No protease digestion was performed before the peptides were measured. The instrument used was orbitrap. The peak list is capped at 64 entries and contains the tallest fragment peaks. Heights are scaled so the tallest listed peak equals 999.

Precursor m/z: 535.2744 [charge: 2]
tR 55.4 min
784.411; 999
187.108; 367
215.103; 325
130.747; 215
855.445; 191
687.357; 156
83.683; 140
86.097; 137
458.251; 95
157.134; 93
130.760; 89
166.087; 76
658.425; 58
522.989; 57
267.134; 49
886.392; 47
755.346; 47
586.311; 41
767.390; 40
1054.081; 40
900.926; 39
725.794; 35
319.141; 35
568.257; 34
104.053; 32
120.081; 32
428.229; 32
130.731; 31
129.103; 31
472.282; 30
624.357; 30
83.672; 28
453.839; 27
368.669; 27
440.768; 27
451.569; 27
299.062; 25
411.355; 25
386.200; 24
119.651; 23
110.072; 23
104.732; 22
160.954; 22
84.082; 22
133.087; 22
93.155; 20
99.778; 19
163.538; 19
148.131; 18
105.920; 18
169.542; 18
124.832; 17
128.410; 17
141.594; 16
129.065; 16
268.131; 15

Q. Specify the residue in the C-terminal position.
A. W, tryptophan.

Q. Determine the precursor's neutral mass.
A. The neutral mass is 1068.534 Da, from (m/z − 1.00728) × 2.

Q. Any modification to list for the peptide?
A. Nope.

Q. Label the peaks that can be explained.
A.
* 784.411 = y6
* 187.108 = a2
* 215.103 = b2
* 855.445 = y7
* 687.357 = y5
* 458.251 = y3
* 586.311 = y4
* 767.390 = y6-17
* 428.229 = y7^2
* 268.131 = b3-18

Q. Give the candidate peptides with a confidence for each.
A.
* DVAPTQPRW: 99%

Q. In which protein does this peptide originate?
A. Gamma-tubulin complex component 6 (TUBGCP6, Q96RT7), residues 1069 to 1077.